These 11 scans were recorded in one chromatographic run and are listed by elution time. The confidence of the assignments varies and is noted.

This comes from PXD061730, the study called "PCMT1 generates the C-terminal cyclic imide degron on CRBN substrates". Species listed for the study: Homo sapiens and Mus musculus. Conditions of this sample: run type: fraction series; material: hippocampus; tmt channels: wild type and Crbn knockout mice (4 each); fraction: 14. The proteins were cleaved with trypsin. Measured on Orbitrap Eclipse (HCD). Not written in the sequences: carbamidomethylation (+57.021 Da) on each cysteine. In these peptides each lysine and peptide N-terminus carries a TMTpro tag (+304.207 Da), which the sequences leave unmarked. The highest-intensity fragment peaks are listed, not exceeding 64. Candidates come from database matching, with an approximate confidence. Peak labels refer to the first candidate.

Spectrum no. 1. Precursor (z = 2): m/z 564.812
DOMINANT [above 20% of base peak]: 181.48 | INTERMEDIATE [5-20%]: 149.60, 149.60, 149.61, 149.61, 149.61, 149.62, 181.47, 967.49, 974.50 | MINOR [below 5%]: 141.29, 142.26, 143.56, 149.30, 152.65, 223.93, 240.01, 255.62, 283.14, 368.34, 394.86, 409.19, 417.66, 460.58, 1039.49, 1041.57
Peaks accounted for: -
Candidate: unknown

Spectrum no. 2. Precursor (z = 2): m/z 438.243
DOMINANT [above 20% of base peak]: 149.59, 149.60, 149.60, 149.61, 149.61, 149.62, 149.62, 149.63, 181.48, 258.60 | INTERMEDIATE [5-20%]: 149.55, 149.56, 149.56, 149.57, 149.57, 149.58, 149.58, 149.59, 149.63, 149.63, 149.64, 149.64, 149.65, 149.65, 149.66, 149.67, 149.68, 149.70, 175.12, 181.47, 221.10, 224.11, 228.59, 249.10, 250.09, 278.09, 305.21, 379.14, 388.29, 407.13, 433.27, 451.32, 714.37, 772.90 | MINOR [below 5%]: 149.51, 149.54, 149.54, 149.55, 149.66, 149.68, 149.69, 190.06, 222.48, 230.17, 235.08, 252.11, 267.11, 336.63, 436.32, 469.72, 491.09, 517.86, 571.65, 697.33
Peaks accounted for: -
Candidate: unassigned

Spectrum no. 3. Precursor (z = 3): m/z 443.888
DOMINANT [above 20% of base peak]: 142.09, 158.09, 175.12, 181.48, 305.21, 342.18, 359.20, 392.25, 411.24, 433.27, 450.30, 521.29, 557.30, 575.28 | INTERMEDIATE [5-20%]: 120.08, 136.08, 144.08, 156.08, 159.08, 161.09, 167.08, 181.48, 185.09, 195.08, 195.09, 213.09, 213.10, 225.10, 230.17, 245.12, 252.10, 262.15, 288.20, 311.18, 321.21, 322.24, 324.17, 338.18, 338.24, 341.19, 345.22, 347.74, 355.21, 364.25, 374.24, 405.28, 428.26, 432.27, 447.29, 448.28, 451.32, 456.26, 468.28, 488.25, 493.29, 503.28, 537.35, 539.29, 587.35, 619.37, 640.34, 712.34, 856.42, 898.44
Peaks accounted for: -
Candidate: none found

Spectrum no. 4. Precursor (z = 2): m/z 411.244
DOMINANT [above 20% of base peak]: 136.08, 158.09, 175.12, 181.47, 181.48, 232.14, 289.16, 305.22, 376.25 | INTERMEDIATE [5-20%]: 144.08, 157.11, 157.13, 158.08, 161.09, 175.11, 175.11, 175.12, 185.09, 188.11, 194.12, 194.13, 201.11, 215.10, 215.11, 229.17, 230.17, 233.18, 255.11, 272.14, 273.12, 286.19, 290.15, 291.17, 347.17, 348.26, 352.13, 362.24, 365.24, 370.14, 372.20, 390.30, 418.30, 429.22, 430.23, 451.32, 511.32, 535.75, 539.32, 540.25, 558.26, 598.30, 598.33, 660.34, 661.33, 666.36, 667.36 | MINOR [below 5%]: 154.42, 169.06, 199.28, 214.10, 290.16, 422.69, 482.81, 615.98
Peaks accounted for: -
Candidate: no confident match

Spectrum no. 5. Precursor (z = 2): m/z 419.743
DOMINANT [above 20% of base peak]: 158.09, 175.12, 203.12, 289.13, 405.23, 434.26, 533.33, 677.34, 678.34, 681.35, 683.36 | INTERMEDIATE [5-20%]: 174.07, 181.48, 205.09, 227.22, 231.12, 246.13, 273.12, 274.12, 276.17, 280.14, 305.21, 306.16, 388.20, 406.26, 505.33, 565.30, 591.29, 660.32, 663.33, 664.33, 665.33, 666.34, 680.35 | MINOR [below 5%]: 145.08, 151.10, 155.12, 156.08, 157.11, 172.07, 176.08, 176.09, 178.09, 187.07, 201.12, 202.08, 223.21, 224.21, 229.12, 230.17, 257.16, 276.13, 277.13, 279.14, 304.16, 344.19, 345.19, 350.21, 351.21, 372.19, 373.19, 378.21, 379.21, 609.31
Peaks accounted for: -
Candidate: no confident match

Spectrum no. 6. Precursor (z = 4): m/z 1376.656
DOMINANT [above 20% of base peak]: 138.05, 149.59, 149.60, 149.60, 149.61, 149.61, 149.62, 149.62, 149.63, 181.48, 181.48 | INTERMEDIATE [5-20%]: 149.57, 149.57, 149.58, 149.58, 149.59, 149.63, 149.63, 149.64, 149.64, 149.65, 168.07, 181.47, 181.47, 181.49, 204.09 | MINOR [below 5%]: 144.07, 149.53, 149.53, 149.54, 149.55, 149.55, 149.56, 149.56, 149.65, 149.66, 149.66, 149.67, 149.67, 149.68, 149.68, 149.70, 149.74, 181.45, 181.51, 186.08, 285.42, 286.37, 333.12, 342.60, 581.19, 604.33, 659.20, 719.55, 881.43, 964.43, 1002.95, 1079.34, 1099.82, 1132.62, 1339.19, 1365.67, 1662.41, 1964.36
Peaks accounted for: -
Candidate: unknown

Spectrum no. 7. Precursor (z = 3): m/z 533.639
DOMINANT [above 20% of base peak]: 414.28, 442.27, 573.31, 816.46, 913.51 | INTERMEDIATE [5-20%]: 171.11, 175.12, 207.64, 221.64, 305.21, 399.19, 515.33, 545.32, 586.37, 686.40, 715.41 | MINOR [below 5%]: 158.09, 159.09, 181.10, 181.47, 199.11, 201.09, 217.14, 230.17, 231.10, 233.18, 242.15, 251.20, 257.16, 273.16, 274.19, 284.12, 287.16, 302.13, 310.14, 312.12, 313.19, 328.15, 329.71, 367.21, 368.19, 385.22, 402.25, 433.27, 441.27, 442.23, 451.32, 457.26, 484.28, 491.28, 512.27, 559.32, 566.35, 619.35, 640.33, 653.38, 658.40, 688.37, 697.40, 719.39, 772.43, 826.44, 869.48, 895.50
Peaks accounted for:
y1 +R: 175.12
y2 +V: 274.19
y3 +Q: 402.25
y4 +L: 515.33
y5 +A: 586.37
y6 +E: 715.41
y7 +T: 816.46
y8 +P: 913.51
y8^2: 457.26
b1 +H: 442.27
b1^2: 221.64
b2 +M: 573.31
b2^2: 287.16
b3 +I: 686.40
y1-NH3: 158.09
y2-NH3: 257.16
y3-NH3: 385.22
y6-H2O: 697.40
y8-H2O: 895.50
a1: 414.28
a2: 545.32
a3: 658.40
internal PT-CO: 171.11
internal PT-H2O: 181.10
internal PT: 199.11
internal EA: 201.09
internal TE: 231.10
internal LQ: 242.15
internal TEA-H2O: 284.12
internal TEA: 302.13
internal PTE-H2O: 310.14
internal ALQ: 313.19
internal PTE: 328.15
internal PTEA: 399.19
internal PTEAL: 512.27
internal PTEALQ: 640.33
intact tag: 305.21
Candidate: HMIPTEALQVR
P(correct): 99%
Other possibilities: none in contention
Order taken from the database: none

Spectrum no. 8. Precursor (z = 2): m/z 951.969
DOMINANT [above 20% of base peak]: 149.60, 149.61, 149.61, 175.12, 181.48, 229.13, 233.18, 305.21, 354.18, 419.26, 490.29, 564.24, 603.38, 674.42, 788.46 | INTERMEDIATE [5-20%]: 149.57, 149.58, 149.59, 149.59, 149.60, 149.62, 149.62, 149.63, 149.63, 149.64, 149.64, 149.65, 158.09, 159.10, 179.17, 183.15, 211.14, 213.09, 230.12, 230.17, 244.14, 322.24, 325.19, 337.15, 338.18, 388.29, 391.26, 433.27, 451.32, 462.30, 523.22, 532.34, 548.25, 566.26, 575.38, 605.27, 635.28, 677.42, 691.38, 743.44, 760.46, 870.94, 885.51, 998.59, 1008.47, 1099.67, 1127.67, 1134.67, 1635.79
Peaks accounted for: -
Candidate: no peptide assigned

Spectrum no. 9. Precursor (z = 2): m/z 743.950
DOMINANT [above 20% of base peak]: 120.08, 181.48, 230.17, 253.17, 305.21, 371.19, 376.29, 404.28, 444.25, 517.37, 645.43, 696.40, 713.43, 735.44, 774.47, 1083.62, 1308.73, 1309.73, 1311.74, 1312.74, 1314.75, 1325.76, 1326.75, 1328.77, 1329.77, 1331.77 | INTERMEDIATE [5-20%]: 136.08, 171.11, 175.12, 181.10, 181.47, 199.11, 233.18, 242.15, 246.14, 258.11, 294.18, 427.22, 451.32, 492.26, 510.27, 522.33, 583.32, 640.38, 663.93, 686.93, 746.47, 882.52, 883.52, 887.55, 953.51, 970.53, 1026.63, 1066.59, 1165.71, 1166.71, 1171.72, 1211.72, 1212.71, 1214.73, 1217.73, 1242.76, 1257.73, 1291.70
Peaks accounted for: -
Candidate: unknown

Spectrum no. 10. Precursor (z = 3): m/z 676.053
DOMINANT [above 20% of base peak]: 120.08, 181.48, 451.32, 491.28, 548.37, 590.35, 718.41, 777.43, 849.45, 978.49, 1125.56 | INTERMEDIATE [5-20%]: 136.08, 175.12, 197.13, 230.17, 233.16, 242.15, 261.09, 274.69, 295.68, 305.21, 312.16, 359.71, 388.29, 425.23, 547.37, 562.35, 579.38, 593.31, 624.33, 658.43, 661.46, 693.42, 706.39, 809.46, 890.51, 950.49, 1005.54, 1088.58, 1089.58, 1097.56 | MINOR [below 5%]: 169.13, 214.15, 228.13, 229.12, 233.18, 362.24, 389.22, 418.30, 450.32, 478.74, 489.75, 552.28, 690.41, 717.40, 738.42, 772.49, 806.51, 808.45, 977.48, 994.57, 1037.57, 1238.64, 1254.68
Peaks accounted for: -
Candidate: no confident match
Seems to contain ions of: GEVQMEFIQLPK, 3+, precursor 676.39. Ions: y1 451.32, b2 491.28, y2 548.37, b3 590.35, y3 661.46, b4 718.41, b5 849.45, b6 978.49, b7 1125.56, b8 1238.64

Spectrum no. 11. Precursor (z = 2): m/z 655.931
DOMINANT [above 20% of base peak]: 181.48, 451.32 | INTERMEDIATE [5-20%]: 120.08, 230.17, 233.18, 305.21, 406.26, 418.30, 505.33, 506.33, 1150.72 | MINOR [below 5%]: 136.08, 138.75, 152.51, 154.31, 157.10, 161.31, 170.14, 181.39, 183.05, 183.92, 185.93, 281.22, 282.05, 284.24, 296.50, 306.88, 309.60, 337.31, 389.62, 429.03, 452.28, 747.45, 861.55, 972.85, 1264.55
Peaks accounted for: -
Candidate: unknown